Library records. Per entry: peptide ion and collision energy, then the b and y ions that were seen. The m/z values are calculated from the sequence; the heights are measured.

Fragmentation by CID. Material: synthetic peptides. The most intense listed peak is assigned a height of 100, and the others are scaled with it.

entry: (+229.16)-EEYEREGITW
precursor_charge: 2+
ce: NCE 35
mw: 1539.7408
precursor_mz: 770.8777
ms2:
  - [306.145, 16, "y2"]
  - [359.213, 20, "b1"]
  - [468.735, 17, "b5(2+)"]
  - [488.255, 38, "b2"]
  - [527.254, 1, "y8(2+)"]
  - [533.256, 19, "b6(2+)"]
  - [561.767, 22, "b7(2+)"]
  - [605.293, 4, "y5"]
  - [618.309, 28, "b8(2+)"]
  - [651.319, 23, "b3"]
  - [668.833, 100, "b9(2+)"]
  - [761.394, 60, "y6"]
  - [780.361, 32, "b4"]
  - [890.437, 7, "y7"]
  - [936.462, 5, "b5"]
  - [1053.500, 40, "y8"]
  - [1065.505, 3, "b6"]
  - [1122.526, 4, "b7"]
  - [1182.543, 26, "y9"]
  - [1235.611, 12, "b8"]
  - [1336.658, 3, "b9"]

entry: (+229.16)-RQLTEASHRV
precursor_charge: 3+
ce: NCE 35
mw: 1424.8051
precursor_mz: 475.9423
ms2:
  - [257.669, 17, "b2(2+)"]
  - [364.734, 17, "b4(2+)"]
  - [386.271, 17, "b1"]
  - [411.246, 33, "y3"]
  - [429.256, 100, "b5(2+)"]
  - [464.774, 33, "b6(2+)"]
  - [498.278, 33, "y4"]
  - [508.290, 50, "b7(2+)"]
  - [569.315, 100, "y5"]
  - [576.820, 67, "b8(2+)"]
  - [698.358, 33, "y6"]

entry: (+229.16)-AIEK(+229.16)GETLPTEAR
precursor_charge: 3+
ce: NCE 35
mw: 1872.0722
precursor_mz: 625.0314
ms2:
  - [246.156, 44, "y2"]
  - [301.207, 6, "b1"]
  - [414.291, 5, "b2"]
  - [450.800, 9, "b4(2+)"]
  - [479.310, 6, "b5(2+)"]
  - [543.832, 35, "b6(2+)"]
  - [573.299, 18, "y5"]
  - [594.355, 26, "b7(2+)"]
  - [650.897, 47, "b8(2+)"]
  - [665.880, 21, "y10(2+)"]
  - [686.383, 4, "y6"]
  - [699.424, 4, "b9(2+)"]
  - [730.401, 12, "y11(2+)"]
  - [749.948, 15, "b10(2+)"]
  - [787.431, 37, "y7"]
  - [814.469, 100, "b11(2+)"]
  - [849.988, 25, "b12(2+)"]
  - [916.473, 1, "y8"]
  - [973.495, 5, "y9"]
  - [1086.656, 1, "b6"]
  - [1187.704, 1, "b7"]
  - [1300.788, 5, "b8"]

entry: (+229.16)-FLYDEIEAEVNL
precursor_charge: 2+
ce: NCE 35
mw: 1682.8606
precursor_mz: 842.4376
ms2:
  - [653.386, 20, "b3"]
  - [674.336, 20, "y6"]
  - [768.413, 40, "b4"]
  - [897.456, 20, "b5"]
  - [1010.540, 100, "b6"]
  - [1139.582, 100, "b7"]
  - [1210.619, 80, "b8"]
  - [1339.662, 100, "b9"]
  - [1438.730, 100, "b10"]

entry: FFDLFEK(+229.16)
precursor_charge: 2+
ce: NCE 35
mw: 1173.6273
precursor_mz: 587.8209
ms2:
  - [295.144, 9, "b2"]
  - [376.276, 73, "y1"]
  - [410.171, 33, "b3"]
  - [440.753, 4, "y5(2+)"]
  - [505.318, 100, "y2"]
  - [514.287, 3, "y6(2+)"]
  - [523.255, 44, "b4"]
  - [652.387, 96, "y3"]
  - [670.324, 60, "b5"]
  - [765.471, 11, "y4"]
  - [799.366, 37, "b6"]
  - [880.498, 29, "y5"]

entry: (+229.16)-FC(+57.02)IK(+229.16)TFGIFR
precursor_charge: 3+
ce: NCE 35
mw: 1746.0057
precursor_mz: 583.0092
ms2:
  - [175.119, 8, "y1"]
  - [322.187, 3, "y2"]
  - [370.708, 1, "y6(2+)"]
  - [377.239, 9, "b1"]
  - [435.271, 1, "y3"]
  - [492.293, 10, "y4"]
  - [504.309, 20, "b4(2+)"]
  - [537.269, 7, "b2"]
  - [549.337, 15, "y7(2+)"]
  - [554.833, 23, "b5(2+)"]
  - [605.879, 13, "y8(2+)"]
  - [628.367, 23, "b6(2+)"]
  - [639.361, 7, "y5"]
  - [650.353, 6, "b3"]
  - [656.878, 75, "b7(2+)"]
  - [685.894, 27, "y9(2+)"]
  - [713.420, 100, "b8(2+)"]
  - [740.409, 9, "y6"]
  - [786.954, 84, "b9(2+)"]
  - [1007.611, 2, "b4"]
  - [1097.667, 1, "y7"]

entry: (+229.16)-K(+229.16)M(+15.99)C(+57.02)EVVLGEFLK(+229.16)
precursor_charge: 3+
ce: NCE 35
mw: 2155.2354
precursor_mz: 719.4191
ms2:
  - [294.218, 2, "b1(2+)"]
  - [376.276, 36, "y1"]
  - [447.751, 3, "b3(2+)"]
  - [468.292, 2, "y6(2+)"]
  - [489.360, 36, "y2"]
  - [512.272, 34, "b4(2+)"]
  - [517.826, 1, "y7(2+)"]
  - [561.806, 57, "b5(2+)"]
  - [587.428, 2, "b1"]
  - [611.340, 96, "b6(2+)"]
  - [636.428, 72, "y3"]
  - [667.882, 61, "b7(2+)"]
  - [696.393, 25, "b8(2+)"]
  - [760.914, 57, "b9(2+)"]
  - [765.471, 21, "y4"]
  - [822.492, 100, "y5"]
  - [834.449, 37, "b10(2+)"]
  - [890.991, 26, "b11(2+)"]
  - [935.576, 51, "y6"]
  - [1023.537, 1, "b4"]
  - [1034.645, 18, "y7"]
  - [1122.605, 2, "b5"]
  - [1133.713, 6, "y8"]
  - [1221.674, 3, "b6"]
  - [1262.756, 1, "y9"]

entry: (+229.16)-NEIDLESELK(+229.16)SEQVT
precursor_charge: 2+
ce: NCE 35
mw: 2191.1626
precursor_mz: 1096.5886
ms2:
  - [344.213, 6, "b1"]
  - [473.256, 2, "b2"]
  - [586.340, 2, "b3"]
  - [701.367, 6, "b4"]
  - [803.922, 1, "y12(2+)"]
  - [814.451, 24, "b5"]
  - [815.459, 11, "b10(2+)"]
  - [858.975, 46, "b11(2+)"]
  - [860.464, 10, "y13(2+)"]
  - [920.525, 3, "y6"]
  - [923.496, 100, "b12(2+)"]
  - [924.986, 4, "y14(2+)"]
  - [943.493, 4, "b6"]
  - [987.525, 5, "b13(2+)"]
  - [1030.525, 20, "b7"]
  - [1033.609, 12, "y7"]
  - [1037.059, 2, "b14(2+)"]
  - [1162.652, 14, "y8"]
  - [1272.652, 1, "b9"]
  - [1378.726, 17, "y10"]
  - [1491.810, 4, "y11"]
  - [1606.837, 1, "y12"]
  - [1716.942, 3, "b11"]
  - [1719.921, 1, "y13"]
  - [1848.964, 3, "y14"]

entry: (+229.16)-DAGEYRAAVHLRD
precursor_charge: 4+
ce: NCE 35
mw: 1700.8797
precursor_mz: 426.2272
ms2:
  - [270.648, 20, "y4(2+)"]
  - [290.146, 2, "y2"]
  - [320.182, 2, "y5(2+)"]
  - [345.197, 9, "b1"]
  - [355.701, 1, "y6(2+)"]
  - [367.537, 100, "y9(3+)"]
  - [391.219, 2, "y7(2+)"]
  - [403.230, 34, "y3"]
  - [410.551, 2, "y10(3+)"]
  - [416.234, 4, "b2"]
  - [433.893, 2, "b10(3+)"]
  - [453.237, 18, "y12(3+)"]
  - [461.235, 5, "b6(2+)"]
  - [473.256, 5, "b3"]
  - [496.754, 5, "b7(2+)"]
  - [523.621, 1, "b12(3+)"]
  - [532.272, 28, "b8(2+)"]
  - [540.289, 12, "y4"]
  - [550.802, 5, "y9(2+)"]
  - [581.806, 51, "b9(2+)"]
  - [602.298, 31, "b4"]
  - [615.323, 1, "y10(2+)"]
  - [643.834, 3, "y11(2+)"]
  - [650.336, 3, "b10(2+)"]
  - [679.352, 3, "y12(2+)"]

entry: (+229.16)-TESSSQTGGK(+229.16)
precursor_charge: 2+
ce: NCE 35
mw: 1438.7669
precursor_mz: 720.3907
ms2:
  - [331.218, 20, "b1"]
  - [376.276, 30, "y1"]
  - [433.297, 40, "y2"]
  - [460.260, 40, "b2"]
  - [490.319, 60, "y3"]
  - [547.292, 40, "b3"]
  - [591.366, 60, "y4"]
  - [634.325, 60, "b4"]
  - [806.457, 40, "y6"]
  - [849.415, 30, "b6"]
  - [893.489, 50, "y7"]
  - [950.463, 20, "b7"]
  - [980.521, 100, "y8"]
  - [1007.484, 10, "b8"]
  - [1109.564, 40, "y9"]

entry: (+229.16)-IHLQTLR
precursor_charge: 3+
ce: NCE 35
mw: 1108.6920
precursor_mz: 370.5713
ms2:
  - [175.119, 7, "y1"]
  - [240.660, 27, "b2(2+)"]
  - [259.158, 3, "y4(2+)"]
  - [288.203, 5, "y2"]
  - [297.202, 14, "b3(2+)"]
  - [315.700, 39, "y5(2+)"]
  - [343.254, 15, "b1"]
  - [361.232, 29, "b4(2+)"]
  - [384.230, 2, "y6(2+)"]
  - [389.251, 56, "y3"]
  - [411.755, 4, "b5(2+)"]
  - [468.297, 2, "b6(2+)"]
  - [480.313, 100, "b2"]
  - [517.309, 51, "y4"]
  - [593.397, 9, "b3"]
  - [630.393, 9, "y5"]

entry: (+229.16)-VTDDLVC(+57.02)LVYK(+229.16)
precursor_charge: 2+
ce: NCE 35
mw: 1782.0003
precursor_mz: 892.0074
ms2:
  - [329.239, 14, "b1"]
  - [376.276, 26, "y1"]
  - [430.286, 7, "b2"]
  - [539.339, 66, "y2"]
  - [545.313, 68, "b3"]
  - [562.341, 1, "y7(2+)"]
  - [638.407, 31, "y3"]
  - [660.340, 100, "b4"]
  - [751.492, 20, "y4"]
  - [773.424, 37, "b5"]
  - [872.493, 45, "b6"]
  - [911.522, 48, "y5"]
  - [1010.591, 24, "y6"]
  - [1032.523, 22, "b7"]
  - [1123.675, 66, "y7"]
  - [1145.607, 28, "b8"]
  - [1238.702, 57, "y8"]
  - [1244.676, 43, "b9"]
  - [1353.729, 10, "y9"]
  - [1407.739, 15, "b10"]
  - [1454.776, 30, "y10"]

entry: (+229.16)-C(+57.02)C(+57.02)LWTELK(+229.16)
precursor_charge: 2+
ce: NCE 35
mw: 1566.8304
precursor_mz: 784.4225
ms2:
  - [376.276, 58, "y1"]
  - [390.201, 32, "b1"]
  - [489.360, 82, "y2"]
  - [550.232, 49, "b2"]
  - [618.402, 46, "y3"]
  - [663.316, 65, "b3"]
  - [719.450, 94, "y4"]
  - [849.395, 53, "b4"]
  - [905.529, 100, "y5"]
  - [950.443, 25, "b5"]
  - [1018.613, 24, "y6"]
  - [1079.485, 78, "b6"]
  - [1178.644, 40, "y7"]
  - [1192.569, 48, "b7"]

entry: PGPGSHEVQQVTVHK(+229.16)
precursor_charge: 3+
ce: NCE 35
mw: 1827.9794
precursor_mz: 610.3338
ms2:
  - [257.171, 21, "y2(2+)"]
  - [267.127, 1, "b6(2+)"]
  - [306.705, 6, "y3(2+)"]
  - [309.156, 1, "b4"]
  - [331.648, 2, "b7(2+)"]
  - [357.229, 9, "y4(2+)"]
  - [376.276, 34, "y1"]
  - [381.182, 1, "b8(2+)"]
  - [396.188, 3, "b5"]
  - [406.763, 6, "y5(2+)"]
  - [445.212, 8, "b9(2+)"]
  - [470.793, 2, "y6(2+)"]
  - [509.241, 37, "b10(2+)"]
  - [513.335, 77, "y2"]
  - [533.247, 8, "b6"]
  - [534.822, 3, "y7(2+)"]
  - [558.775, 100, "b11(2+)"]
  - [584.356, 25, "y8(2+)"]
  - [648.877, 11, "y9(2+)"]
  - [658.833, 5, "b13(2+)"]
  - [662.289, 7, "b7"]
  - [713.451, 37, "y4"]
  - [717.407, 25, "y10(2+)"]
  - [727.363, 15, "b14(2+)"]
  - [761.358, 21, "b8"]
  - [789.433, 8, "y12(2+)"]
  - [812.519, 5, "y5"]
  - [837.960, 10, "y13(2+)"]
  - [866.471, 6, "y14(2+)"]
  - [889.416, 7, "b9"]
  - [940.578, 2, "y6"]
  - [1017.475, 5, "b10"]
  - [1116.543, 5, "b11"]
  - [1217.591, 2, "b12"]
  - [1316.659, 5, "b13"]